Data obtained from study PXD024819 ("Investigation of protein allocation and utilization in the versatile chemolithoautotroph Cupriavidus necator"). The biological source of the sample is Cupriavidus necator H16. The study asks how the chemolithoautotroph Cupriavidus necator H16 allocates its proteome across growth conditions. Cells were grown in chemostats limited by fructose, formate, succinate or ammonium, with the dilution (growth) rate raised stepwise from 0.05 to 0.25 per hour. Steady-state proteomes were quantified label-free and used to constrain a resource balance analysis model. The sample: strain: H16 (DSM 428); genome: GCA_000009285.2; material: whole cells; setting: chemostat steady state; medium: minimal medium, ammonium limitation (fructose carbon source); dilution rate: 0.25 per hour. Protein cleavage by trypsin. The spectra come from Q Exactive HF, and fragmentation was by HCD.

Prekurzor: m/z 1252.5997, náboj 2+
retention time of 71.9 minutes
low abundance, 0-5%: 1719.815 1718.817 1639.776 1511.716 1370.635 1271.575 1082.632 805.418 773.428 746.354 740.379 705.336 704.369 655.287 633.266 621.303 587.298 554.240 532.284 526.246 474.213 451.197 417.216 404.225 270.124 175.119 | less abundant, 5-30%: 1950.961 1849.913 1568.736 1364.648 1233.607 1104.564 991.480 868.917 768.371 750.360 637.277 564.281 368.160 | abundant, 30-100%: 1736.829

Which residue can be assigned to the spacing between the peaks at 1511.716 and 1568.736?
The distance between the peaks is 57.020, which fits the residue mass of glycine (G), 57.021.

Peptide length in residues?
Residues: 23.

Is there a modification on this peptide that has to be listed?
Negative.

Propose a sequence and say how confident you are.
YGFWTLPAGFMEIGETTAQAASR
Confidence: 99%

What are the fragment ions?
y1: 175.119
b3: 368.160
y4: 404.225
a4: 526.246
y5: 532.284
b4: 554.240
int. PAGFME: 633.266
b5-H2O: 637.277
b5: 655.287
y7: 704.369
a6: 740.379
b6-H2O: 750.360
b6: 768.371
y8: 805.418
y17 2+: 868.917
y10: 991.480
y11: 1104.564
y12: 1233.607
y13: 1364.648
y14: 1511.716
y15: 1568.736
y16: 1639.776
y17-H2O: 1718.817
y17-NH3: 1719.815
y17: 1736.829
y18: 1849.913
y19: 1950.961

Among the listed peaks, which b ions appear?
b3, b4, b5 and b6.

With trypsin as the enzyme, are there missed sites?
None were missed.